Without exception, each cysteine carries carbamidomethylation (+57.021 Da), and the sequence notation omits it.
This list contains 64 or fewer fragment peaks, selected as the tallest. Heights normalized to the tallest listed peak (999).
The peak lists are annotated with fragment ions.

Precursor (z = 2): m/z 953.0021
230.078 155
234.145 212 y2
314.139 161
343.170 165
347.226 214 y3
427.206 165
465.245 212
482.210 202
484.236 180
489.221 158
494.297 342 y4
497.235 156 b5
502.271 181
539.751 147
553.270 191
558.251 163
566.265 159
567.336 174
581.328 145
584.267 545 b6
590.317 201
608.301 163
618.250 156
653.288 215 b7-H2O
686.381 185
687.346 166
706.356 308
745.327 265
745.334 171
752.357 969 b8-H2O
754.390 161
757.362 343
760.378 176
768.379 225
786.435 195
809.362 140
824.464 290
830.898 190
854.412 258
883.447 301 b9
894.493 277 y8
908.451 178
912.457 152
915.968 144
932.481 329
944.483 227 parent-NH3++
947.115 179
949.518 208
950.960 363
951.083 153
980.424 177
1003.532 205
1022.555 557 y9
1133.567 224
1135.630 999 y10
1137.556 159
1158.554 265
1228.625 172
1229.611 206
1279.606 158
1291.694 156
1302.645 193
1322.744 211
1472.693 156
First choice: [Delta:H(2)C(2)]-AGIDNSSVLQATDLFISK [about even]

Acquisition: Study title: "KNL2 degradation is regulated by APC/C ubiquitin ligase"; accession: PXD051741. The sample analysed here came from Arabidopsis thaliana. Conditions of this sample: extract: IgG bead affinity purification, in-gel tryptic digest. Protein cleavage by trypsin. The data come from maXis.